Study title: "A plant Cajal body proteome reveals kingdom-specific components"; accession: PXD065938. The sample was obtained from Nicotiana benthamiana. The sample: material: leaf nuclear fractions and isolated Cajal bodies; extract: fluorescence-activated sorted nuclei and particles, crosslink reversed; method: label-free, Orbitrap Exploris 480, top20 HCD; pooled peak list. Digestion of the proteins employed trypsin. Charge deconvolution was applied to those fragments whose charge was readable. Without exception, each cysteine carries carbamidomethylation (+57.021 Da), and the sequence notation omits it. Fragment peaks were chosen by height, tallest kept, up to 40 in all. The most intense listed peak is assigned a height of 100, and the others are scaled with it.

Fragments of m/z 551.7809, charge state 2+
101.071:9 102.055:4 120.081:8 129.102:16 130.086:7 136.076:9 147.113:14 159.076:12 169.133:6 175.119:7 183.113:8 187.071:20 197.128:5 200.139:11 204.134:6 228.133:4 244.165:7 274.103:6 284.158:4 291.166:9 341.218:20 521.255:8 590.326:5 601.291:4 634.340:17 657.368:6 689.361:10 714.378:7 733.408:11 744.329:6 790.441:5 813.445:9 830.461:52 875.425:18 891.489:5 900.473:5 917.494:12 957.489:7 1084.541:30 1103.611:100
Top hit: QVGESFNPPK, 99%
Calculated monoisotopic mass: 1101.5455 Da | Matched intensity: 27% | Backbone bonds with an ion: 5 of 9 | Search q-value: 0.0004
Identified fragments:
a1	101.071
Imm-E	102.055
Imm-F	120.081
y1-H2O	129.102
y1-NH3	130.086
y1	147.113
a2	200.139
b2	228.133
y2	244.165
internal GES	274.103
y3	341.218
y6	689.361
b7-H2O	744.329
y8	875.425